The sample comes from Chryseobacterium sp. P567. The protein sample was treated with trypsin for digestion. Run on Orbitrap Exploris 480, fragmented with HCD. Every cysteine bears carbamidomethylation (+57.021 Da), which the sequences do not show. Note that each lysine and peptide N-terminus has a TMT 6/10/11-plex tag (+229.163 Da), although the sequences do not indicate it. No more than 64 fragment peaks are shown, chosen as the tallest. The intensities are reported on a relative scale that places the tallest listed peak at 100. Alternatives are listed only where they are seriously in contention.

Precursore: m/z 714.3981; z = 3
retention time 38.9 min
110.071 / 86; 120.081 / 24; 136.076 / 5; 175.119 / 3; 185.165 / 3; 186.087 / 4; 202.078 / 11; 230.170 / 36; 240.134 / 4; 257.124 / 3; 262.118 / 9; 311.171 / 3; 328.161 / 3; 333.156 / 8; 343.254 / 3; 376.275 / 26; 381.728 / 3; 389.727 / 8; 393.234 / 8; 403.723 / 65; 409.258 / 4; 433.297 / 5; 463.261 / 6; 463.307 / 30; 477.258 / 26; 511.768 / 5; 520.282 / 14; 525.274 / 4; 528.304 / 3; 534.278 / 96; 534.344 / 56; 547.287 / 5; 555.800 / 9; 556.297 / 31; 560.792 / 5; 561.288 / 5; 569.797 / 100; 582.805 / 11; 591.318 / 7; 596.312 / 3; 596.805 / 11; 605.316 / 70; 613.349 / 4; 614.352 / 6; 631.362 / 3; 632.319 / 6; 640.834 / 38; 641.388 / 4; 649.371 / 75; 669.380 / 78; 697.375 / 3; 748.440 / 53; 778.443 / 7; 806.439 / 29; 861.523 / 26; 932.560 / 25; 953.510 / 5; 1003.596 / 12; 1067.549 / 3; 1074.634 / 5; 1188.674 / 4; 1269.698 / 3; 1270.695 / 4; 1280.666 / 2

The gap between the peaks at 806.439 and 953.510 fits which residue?
Delta = 147.071; match: phenylalanine (F) (residue mass 147.068).

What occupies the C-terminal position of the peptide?
K, that is, lysine.

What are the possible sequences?
YYLHFNAAALVDASK (prob. 99%)

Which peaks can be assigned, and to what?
{"imm H": 110.071, "imm F": 120.081, "imm Y": 136.076, "internal NA": 186.087, "cleaved tag": 230.170, "internal NAA": 257.124, "internal FN": 262.118, "internal NAAA": 328.161, "internal FNA": 333.156, "y(1)+": 376.275, "b(1)+": 393.234, "b(4)++": 403.723, "y(2)+": 463.307, "b(5)++": 477.258, "b(6)-H2O++": 525.274, "a(2)+": 528.304, "b(6)++": 534.278, "y(3)+": 534.344, "b(2)+": 556.297, "b(7)-H2O++": 560.792, "b(7)-NH3++": 561.288, "b(7)++": 569.797, "b(8)-H2O++": 596.312, "b(8)-NH3++": 596.805, "b(8)++": 605.316, "y(4)-H2O+": 631.362, "b(9)-NH3++": 632.319, "b(9)++": 640.834, "a(3)+": 641.388, "y(4)+": 649.371, "b(3)+": 669.380, "b(10)++": 697.375, "y(5)+": 748.440, "a(4)+": 778.443, "b(4)+": 806.439, "y(6)+": 861.523, "y(7)+": 932.560, "b(5)+": 953.510, "y(8)+": 1003.596, "b(6)+": 1067.549, "y(9)+": 1074.634, "y(10)+": 1188.674, "b(9)+": 1280.666}

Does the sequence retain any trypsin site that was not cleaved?
Zero.